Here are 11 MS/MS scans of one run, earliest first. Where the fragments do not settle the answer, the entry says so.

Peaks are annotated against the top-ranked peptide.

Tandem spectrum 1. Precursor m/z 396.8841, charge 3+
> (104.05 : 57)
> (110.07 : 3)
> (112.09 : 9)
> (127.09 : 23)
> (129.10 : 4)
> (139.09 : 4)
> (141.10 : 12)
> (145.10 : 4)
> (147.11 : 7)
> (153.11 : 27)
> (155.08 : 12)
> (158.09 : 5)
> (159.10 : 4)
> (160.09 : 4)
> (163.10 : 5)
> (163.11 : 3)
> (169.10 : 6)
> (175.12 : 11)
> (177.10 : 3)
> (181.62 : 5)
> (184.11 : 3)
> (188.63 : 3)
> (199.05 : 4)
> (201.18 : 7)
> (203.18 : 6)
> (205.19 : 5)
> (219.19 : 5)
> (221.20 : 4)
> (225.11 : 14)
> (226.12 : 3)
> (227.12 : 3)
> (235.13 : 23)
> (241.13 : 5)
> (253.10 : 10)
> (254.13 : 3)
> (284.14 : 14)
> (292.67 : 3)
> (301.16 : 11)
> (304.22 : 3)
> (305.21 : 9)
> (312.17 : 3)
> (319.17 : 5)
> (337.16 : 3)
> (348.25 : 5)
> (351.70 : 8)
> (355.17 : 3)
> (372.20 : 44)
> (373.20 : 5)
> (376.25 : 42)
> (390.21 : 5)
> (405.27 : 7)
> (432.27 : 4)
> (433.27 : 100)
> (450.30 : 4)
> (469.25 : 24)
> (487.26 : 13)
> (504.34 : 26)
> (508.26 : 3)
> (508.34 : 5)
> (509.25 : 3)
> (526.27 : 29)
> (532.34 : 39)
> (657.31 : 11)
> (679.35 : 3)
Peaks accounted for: nothing assigned
Hits: no reliable match

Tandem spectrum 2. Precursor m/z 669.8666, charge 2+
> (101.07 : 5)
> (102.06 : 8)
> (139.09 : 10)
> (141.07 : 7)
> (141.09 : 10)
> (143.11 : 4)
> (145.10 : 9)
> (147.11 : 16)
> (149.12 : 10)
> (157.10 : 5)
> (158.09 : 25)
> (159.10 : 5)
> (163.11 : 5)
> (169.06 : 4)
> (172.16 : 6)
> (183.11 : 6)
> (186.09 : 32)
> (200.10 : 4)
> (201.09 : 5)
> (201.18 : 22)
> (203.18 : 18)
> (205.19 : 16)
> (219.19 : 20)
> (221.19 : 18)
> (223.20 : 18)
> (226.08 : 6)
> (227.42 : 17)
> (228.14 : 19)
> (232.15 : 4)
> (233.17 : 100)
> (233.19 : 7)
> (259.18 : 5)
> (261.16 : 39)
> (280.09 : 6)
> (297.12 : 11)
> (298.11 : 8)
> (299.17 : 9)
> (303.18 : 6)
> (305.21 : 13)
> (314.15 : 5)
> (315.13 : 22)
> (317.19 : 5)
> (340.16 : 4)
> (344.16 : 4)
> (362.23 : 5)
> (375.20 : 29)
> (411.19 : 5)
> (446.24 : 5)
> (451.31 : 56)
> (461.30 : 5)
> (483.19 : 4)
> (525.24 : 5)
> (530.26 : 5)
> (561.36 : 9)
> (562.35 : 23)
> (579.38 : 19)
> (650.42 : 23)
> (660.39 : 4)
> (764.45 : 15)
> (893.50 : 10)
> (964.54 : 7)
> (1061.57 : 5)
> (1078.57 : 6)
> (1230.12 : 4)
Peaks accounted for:
y1 451.31
y2 579.38
y3 650.42
y4 764.45
y5 893.50
y6 964.54
y7 1078.57
b2 261.16
b3 375.20
b4 446.24
y2-NH3 562.35
y7-NH3 1061.57
a2 233.17
int NA-CO 158.09
int NA 186.09
int AQ 200.10
int AE 201.09
int LN 228.14
int NAE-H2O 297.12
int LNA 299.17
int NAQ 314.15
int NAE 315.13
imm(Q) 101.07
imm(E) 102.06
Hits:
  FLNAENAQK(itraq8) | 0.99
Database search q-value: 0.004
Protein match: Ran-specific GTPase-activating protein (RANBP1, A0A452FQV0)
Stretches of unproven order: F1-L2

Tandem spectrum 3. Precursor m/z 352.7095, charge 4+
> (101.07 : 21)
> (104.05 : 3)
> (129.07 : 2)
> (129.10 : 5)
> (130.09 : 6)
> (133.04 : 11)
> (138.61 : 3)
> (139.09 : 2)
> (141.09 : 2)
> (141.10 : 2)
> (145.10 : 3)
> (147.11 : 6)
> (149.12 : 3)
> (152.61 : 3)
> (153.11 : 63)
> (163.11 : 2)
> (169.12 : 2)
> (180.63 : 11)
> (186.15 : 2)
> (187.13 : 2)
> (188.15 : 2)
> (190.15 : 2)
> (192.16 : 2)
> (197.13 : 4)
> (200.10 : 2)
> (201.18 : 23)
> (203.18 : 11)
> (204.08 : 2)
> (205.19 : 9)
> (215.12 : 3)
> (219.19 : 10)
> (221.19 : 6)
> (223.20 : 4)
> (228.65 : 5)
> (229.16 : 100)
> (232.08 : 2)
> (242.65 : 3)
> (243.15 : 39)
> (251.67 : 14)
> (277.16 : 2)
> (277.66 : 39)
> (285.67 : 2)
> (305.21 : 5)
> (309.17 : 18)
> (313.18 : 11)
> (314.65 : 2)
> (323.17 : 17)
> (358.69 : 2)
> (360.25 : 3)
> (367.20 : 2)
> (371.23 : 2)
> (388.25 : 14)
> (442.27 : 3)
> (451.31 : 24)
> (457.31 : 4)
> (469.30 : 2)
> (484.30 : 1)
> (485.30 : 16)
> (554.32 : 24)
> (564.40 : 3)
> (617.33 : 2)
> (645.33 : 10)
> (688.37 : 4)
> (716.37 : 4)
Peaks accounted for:
y1 451.31
y2 564.40
b1 388.25
b2 485.30
b3 645.33
b4 716.37
a1 360.25
a2 457.31
a3 617.33
a4 688.37
imm(Q) 101.07
imm(C(cam)) 133.04
tag ion 305.21
Hits:
  (itraq8)-T(-h2o)PC(cam)AQLK(itraq8) | 0.40
  none of these | 0.60

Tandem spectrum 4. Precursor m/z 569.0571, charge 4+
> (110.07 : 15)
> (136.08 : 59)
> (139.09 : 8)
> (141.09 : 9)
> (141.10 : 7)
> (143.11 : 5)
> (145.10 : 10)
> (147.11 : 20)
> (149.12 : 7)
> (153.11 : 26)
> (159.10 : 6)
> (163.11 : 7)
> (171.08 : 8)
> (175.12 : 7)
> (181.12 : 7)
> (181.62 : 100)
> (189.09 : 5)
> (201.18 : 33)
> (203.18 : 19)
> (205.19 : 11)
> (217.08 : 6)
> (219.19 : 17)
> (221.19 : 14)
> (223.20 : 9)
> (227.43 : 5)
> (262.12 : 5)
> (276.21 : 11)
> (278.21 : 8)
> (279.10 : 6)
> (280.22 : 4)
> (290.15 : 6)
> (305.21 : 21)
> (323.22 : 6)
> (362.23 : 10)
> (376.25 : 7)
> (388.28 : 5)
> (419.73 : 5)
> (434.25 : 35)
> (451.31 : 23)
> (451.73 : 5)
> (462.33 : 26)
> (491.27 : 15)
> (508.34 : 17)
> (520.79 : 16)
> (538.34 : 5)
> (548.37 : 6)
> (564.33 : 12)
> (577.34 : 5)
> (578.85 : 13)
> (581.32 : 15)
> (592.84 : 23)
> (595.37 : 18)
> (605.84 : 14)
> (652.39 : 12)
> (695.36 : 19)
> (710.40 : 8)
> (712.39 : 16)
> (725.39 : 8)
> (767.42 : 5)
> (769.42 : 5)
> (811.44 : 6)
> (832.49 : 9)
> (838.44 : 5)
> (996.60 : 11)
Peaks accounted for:
y1 451.31
y2 538.34
y3 595.37
y4 710.40
y5 811.44
b1 434.25
b2 581.32
b3 695.36
b4++ 564.33
y9-NH3++ 838.44
imm(Y) 136.08
tag ion 305.21
Hits:
  (itraq8)-EFNK(itraq8)YD(cam)TDGSK(itraq8) | 0.50
  (itraq8)-EFNK(itraq8)YDTD(cam)GSK(itraq8) | 0.25
  none of these | 0.25
The site of the modification is ambiguous.

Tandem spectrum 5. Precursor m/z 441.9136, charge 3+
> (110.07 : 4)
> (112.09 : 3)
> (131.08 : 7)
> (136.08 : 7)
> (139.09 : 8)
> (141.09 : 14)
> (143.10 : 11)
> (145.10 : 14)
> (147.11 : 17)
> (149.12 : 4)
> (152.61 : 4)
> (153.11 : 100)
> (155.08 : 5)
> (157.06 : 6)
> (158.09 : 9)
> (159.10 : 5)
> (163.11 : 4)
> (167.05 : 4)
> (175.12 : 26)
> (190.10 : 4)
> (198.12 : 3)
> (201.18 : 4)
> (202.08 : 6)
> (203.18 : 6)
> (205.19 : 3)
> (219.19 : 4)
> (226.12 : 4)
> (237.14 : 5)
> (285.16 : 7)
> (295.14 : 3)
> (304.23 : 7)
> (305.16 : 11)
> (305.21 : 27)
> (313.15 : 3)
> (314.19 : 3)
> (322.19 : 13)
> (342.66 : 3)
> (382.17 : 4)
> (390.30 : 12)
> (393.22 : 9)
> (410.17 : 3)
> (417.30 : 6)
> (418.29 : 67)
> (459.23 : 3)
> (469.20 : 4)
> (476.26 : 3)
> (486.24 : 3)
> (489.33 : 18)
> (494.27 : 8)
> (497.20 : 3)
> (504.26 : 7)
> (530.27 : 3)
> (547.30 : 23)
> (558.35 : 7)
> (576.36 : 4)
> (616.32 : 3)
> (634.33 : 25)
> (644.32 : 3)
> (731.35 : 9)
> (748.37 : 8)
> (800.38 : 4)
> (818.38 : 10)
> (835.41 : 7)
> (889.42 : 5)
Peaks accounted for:
y1 175.12
y2 322.19
y3 393.22
y4 476.26
y5 547.30
y6 634.33
y7 748.37
y8 835.41
b1 418.29
b2 489.33
b3 576.36
y1-NH3 158.09
y2-NH3 305.16
y4-NH3 459.23
y5-NH3 530.27
y6-H2O 616.32
y7-NH3 731.35
y8-NH3 818.38
y9-NH3 889.42
b3-H2O 558.35
a1 390.30
int AT(-h2o) 155.08
int SN 202.08
int AT(-h2o)A 226.12
int SAT(-h2o)A 313.15
imm(R-NH3) 112.09
Hits:
  (itraq8)-IASNSAT(-h2o)AFR | 0.85
  none of these | 0.15
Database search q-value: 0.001
Stretches of unproven order: none

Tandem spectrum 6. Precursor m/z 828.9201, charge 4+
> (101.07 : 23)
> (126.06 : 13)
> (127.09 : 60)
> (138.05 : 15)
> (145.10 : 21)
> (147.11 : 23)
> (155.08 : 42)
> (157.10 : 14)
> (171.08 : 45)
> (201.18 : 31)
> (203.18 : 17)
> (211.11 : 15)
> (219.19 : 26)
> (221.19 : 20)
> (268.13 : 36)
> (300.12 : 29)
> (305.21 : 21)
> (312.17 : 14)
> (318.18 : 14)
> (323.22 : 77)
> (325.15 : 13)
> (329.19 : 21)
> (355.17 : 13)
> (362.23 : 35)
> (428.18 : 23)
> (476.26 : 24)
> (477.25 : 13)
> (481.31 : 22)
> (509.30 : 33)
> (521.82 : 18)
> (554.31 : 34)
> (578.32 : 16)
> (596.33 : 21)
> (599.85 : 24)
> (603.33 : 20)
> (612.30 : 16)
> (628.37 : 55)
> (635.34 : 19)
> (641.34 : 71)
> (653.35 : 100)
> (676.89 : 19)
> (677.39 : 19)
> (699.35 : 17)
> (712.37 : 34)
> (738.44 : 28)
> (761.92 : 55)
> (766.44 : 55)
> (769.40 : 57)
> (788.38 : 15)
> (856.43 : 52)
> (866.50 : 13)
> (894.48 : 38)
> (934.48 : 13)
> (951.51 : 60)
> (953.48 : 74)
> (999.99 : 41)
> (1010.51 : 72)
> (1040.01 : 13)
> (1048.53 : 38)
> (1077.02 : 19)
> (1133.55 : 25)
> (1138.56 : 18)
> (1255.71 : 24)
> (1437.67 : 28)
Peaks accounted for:
y3 329.19
y6 554.31
y7 641.34
y8 712.37
y9 769.40
y10 856.43
y11 953.48
y11++ 477.25
y12 1010.51
y13 1138.56
b1 362.23
y3-NH3 312.17
imm(Q) 101.07
tag ion 305.21
Hits:
  (itraq8)-GHRGFSGLQGPPGPPGSPGEQGPSGASGPAGPR as its M+1 isotope | 0.90
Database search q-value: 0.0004
Stretches of unproven order: H2-E20, G28-A30, G31-R33

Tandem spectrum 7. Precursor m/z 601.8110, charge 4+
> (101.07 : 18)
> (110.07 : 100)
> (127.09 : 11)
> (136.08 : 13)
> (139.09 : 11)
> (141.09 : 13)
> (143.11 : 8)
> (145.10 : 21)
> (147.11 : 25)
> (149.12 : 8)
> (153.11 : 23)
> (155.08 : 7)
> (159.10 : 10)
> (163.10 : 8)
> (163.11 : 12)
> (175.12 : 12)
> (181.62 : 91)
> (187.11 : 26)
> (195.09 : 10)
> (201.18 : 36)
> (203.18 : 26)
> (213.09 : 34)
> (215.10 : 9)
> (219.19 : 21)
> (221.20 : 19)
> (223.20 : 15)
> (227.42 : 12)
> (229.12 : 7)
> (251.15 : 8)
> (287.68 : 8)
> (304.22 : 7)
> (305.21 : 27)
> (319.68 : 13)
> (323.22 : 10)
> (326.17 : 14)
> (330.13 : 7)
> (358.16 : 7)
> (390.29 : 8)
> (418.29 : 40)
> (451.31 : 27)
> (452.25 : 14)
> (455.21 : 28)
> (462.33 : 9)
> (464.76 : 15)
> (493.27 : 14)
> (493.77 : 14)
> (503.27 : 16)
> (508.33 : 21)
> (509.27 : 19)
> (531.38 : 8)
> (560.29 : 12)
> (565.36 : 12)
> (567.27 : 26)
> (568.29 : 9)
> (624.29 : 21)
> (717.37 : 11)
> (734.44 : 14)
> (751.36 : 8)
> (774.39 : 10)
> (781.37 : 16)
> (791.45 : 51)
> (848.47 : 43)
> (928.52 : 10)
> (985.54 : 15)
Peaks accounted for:
y1 451.31
y2 508.33
y4 791.45
y5 848.47
y6 985.54
y6++ 493.27
b1 452.25
b2 567.27
b4 781.37
b2-CH4SO 503.27
b4-CH4SO 717.37
int PDI 326.17
int DVD 330.13
int DIE 358.16
int PDIE 455.21
int PDIEI 568.29
imm(H) 110.07
y6++ isotope 493.77
Hits:
  (itraq8)-M(ox)DVDAPDIEIHGPE(cam)GK(itraq8) | 0.50
  (itraq8)-M(ox)DVDAPDIEIH(cam)GPEGK(itraq8) | 0.10
  (itraq8)-M(ox)DVDAPD(cam)IEIHGPEGK(itraq8) | 0.05
  (itraq8)-M(ox)DVDAPDIE(cam)IHGPEGK(itraq8) | 0.05
  none of these | 0.30
The site of the modification is ambiguous.

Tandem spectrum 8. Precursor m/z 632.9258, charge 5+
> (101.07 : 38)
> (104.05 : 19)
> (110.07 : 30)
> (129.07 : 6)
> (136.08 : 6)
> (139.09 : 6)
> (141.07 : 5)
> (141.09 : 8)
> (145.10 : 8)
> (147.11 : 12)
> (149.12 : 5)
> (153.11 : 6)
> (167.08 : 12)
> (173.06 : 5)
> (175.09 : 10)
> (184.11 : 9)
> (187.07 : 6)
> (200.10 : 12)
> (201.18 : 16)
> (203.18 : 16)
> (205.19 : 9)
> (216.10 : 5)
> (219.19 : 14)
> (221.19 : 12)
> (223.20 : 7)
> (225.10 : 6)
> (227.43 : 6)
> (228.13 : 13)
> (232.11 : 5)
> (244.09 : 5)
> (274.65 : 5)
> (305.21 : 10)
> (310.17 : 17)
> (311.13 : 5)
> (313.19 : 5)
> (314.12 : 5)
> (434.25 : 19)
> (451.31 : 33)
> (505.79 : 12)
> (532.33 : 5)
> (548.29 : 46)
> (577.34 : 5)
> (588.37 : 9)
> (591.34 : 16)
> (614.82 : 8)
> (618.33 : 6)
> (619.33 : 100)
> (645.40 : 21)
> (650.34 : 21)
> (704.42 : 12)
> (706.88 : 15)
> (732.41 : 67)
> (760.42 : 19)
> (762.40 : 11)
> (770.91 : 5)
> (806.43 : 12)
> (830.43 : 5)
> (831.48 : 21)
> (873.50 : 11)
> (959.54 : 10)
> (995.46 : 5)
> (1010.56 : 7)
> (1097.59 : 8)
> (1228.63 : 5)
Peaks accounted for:
y1 451.31
y2 588.37
y3 645.40
y4 760.42
y5 873.50
y6 1010.56
y6++ 505.79
y7 1097.59
y8 1228.63
y8++ 614.82
y9++ 650.34
y10++ 706.88
y11++ 770.91
y12++ 806.43
b1 434.25
b2 548.29
b3 619.33
b4 732.41
b5 831.48
b6 959.54
y11-NH3++ 762.40
a3 591.34
a4 704.42
int DG 173.06
int AD 187.07
int QA 200.10
int VQ 228.13
int ADG 244.09
int AQL 313.19
imm(Q) 101.07
imm(M) 104.05
imm(H) 110.07
tag ion 305.21
Hits:
  (itraq8)-ENALVQMADGSQAQLAMSHLN(deam)GHK(itraq8) as its M+1 isotope | 0.90
Protein match: Polypyrimidine tract-binding protein 1 (PTBP1, A0A8C2S7S1)
Stretches of unproven order: M7-Q12

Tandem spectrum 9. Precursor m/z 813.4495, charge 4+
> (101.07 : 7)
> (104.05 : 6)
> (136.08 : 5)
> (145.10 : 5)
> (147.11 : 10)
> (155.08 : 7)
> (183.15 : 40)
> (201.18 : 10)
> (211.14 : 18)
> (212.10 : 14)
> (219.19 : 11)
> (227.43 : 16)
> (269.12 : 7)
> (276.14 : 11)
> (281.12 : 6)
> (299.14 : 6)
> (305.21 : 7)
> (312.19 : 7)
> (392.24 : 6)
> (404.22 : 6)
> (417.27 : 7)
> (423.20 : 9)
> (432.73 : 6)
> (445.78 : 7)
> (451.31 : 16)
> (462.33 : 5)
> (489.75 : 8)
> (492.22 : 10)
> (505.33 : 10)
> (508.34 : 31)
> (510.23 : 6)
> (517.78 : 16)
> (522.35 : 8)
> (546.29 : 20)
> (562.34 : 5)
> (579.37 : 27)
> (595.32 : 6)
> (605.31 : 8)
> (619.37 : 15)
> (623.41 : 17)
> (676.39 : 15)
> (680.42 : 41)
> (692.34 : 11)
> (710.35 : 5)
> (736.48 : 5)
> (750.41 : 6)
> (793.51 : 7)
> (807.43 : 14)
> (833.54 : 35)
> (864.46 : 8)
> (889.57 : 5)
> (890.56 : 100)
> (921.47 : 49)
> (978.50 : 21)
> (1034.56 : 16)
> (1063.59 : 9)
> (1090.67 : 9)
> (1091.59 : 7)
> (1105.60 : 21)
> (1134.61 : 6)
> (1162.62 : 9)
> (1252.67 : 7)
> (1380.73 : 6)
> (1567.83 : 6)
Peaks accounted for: nothing assigned
Hits: unassigned

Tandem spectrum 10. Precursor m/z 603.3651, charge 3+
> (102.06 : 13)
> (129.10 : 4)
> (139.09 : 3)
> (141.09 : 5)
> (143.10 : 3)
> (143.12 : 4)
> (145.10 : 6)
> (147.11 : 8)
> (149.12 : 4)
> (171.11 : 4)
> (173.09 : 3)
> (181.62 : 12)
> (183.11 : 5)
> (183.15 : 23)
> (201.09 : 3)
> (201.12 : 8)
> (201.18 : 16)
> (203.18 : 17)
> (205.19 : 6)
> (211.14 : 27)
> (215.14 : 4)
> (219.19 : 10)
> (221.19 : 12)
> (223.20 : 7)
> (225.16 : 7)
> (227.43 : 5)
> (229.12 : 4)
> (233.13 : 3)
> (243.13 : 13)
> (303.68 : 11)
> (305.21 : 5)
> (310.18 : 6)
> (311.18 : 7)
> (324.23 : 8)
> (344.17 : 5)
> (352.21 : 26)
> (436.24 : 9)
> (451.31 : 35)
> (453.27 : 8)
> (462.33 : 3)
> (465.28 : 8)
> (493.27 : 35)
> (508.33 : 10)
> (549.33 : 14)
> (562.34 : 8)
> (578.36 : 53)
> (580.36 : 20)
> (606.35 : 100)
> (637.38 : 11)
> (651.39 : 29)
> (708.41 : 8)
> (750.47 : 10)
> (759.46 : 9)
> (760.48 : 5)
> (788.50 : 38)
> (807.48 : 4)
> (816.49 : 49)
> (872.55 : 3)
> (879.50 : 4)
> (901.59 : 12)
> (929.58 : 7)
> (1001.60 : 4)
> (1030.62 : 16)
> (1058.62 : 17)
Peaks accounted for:
y1 451.31
y2 580.36
y3 651.39
y4 750.47
y5 879.50
b1 493.27
b2 606.35
b4 816.49
b5 929.58
b6 1058.62
y2-H2O 562.34
a1 465.28
a2 578.36
a4 788.50
a6 1030.62
int VA-CO 143.12
int VA 171.11
int AE-CO 173.09
int LP-CO 183.15
int AE 201.09
int EV-CO 201.12
int LP 211.14
int EV 229.12
int LE 243.13
int LPL 324.23
int PLLE 453.27
imm(E) 102.06
tag ion 305.21
Hits:
  (itraq8)-M(cam)LPLLEVAEK(itraq8) | 0.75
  none of these | 0.25

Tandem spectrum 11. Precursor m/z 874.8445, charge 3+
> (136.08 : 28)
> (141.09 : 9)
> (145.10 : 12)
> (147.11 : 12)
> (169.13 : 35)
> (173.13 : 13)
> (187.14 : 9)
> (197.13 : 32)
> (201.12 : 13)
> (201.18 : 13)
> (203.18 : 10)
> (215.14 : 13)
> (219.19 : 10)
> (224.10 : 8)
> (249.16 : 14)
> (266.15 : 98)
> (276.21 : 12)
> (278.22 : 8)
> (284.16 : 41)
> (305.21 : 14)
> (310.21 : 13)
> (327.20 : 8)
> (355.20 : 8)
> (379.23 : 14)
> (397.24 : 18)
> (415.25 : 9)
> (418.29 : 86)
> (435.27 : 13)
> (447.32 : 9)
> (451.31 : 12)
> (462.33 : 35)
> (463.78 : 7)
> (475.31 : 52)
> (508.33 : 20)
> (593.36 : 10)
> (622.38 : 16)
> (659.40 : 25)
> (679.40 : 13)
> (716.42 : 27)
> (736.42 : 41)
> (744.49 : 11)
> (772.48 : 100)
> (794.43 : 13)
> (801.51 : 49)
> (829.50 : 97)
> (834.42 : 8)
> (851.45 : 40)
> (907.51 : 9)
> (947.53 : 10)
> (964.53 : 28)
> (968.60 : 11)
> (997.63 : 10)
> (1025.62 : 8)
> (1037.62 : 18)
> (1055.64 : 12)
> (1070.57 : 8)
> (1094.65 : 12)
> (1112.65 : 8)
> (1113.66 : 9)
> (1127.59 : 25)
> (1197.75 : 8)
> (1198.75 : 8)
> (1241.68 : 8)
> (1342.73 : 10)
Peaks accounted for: nothing assigned
Hits: no peptide assigned

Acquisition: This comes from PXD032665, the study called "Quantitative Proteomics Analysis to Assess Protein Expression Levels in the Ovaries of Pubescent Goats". Sample species: Capra hircus. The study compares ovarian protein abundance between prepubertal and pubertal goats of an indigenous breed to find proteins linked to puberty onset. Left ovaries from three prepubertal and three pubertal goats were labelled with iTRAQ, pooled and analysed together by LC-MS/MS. Conditions of this sample: strain: Anhui white goat; material: ovary; itraq mix: prepubertal and pubertal ovaries. Proteins were cut into peptides with trypsin. Tandem mass spectra were obtained on Q Exactive HF.